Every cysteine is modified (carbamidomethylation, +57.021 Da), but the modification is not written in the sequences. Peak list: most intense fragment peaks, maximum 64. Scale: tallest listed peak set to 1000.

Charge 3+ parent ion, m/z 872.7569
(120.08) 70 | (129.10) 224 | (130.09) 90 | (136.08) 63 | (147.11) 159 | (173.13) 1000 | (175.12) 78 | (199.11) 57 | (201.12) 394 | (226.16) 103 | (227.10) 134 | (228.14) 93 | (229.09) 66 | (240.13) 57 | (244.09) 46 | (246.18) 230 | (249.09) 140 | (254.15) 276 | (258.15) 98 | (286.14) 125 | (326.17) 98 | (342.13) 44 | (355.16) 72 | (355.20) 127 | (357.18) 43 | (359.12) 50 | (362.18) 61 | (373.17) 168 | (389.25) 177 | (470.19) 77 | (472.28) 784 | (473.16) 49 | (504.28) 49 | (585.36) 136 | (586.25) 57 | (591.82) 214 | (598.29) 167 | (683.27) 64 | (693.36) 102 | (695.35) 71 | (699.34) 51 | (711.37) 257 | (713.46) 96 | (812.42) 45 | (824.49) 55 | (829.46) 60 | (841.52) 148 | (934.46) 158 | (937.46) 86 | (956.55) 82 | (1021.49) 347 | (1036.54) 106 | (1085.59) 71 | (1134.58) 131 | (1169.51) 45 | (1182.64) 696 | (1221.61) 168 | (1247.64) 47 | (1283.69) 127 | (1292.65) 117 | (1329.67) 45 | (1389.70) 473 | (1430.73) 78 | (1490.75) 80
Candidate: no peptide assigned

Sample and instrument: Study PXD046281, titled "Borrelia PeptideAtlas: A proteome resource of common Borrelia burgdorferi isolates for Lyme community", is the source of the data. The sample was sourced from Borreliella burgdorferi. Recorded for this sample: run type: fraction series; strain: B31-5A4; extract: total proteome, high pH reversed-phase fractionation; fraction: fraction 10.